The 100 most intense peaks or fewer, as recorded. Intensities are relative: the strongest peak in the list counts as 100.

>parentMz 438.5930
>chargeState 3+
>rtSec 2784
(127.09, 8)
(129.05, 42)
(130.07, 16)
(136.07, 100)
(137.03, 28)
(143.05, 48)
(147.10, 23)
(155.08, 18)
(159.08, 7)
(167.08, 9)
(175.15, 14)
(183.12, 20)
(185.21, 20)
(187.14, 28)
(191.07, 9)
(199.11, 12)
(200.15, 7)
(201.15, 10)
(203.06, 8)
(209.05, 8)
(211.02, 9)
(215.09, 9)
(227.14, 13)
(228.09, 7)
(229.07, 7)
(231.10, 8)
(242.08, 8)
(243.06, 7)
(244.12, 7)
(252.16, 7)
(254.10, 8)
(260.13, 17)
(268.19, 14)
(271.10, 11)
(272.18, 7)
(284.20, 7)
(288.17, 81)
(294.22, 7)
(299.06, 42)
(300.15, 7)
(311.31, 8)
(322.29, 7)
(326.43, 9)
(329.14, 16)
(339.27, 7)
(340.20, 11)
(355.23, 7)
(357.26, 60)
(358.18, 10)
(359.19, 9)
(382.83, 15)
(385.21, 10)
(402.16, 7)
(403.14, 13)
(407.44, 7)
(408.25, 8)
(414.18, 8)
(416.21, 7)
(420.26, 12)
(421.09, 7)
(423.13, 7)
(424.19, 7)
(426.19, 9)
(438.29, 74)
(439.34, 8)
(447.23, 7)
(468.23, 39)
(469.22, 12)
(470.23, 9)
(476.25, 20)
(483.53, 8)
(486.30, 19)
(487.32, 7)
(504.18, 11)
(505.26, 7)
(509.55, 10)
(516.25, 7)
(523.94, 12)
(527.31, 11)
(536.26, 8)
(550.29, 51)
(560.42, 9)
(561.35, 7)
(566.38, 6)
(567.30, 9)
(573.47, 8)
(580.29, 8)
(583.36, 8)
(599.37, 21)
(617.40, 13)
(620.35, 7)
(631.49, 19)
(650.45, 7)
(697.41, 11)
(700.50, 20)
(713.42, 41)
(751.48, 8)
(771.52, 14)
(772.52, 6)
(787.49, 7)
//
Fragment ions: y1+ +K at 147.10, y2+ +L at 260.13, y3+ +P at 357.26, y4+ +E at 486.30, y5+ +I at 599.37, y6+ +T at 700.50, y7+ +S at 787.49, b3+ +(cam)-IKD at 414.18, b4+ +L at 527.31, y1-H2O+ at 129.05, y3-H2O+ at 339.27, y3-NH3+ at 340.20, y4-H2O+ at 468.23, b6-H2O+ at 697.41, a1+ at 143.05, y4+ M+1 at 487.32
Likeliest peptide: (cam)-IKDLSTIEPLK (confidence 70%); or other (confidence 30%)
Measured neutral mass: 1312.757 Da

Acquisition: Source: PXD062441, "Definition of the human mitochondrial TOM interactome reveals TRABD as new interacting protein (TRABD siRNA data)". This sample is of Homo sapiens origin. Sample conditions: strain: HEK293 Flp-In T-REx; material: whole cell lysate; medium: SILAC DMEM high glucose with 10% dialyzed FBS; time: 72 h after siRNA transfection; silac mix: TRABD siRNA versus non-targeting siRNA. The proteins were cleaved with trypsin. Instrument and fragmentation method: Orbitrap Ascend, HCD. Low-resolution MS/MS; allow 0.5 m/z on fragment masses.